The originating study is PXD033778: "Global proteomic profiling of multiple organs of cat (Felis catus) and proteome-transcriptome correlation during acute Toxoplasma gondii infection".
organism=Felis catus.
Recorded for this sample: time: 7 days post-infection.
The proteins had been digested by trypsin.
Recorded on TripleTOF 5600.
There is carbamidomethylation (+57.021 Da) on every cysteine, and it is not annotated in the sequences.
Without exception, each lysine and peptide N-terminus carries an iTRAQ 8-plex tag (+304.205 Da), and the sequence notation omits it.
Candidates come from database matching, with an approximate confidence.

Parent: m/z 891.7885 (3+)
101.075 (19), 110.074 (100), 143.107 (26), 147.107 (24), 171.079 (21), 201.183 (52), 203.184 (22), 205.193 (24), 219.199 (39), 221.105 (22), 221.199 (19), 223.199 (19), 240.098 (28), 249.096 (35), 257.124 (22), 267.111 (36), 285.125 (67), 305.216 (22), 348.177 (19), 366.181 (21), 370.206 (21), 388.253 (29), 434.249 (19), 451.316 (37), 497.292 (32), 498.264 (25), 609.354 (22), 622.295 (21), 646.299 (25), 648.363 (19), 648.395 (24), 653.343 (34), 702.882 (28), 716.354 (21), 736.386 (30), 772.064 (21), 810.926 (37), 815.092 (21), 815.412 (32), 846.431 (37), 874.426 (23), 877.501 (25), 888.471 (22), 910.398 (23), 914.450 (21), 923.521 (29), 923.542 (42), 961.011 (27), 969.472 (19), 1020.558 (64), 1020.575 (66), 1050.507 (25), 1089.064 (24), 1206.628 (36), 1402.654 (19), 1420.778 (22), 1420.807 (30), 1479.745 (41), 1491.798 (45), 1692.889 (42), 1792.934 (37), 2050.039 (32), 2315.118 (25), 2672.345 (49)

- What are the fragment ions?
    110.074 Imm-H
  305.216 intact tag
  366.181 HEV internal
  648.395 b3
  653.343 b9++
  702.882 b10++
  810.926 b12++
  846.431 b13++
  961.011 b15++
  1020.558 b6
  1089.064 b17++
  1206.628 b8
  1491.798 b11
  1792.934 b14

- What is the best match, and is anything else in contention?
  TIETRDGEVVSEATQQQHEVL (99%)

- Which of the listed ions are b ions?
  b3, b6, b8, b9, b10, b11, b12, b13, b14, b15 and b17.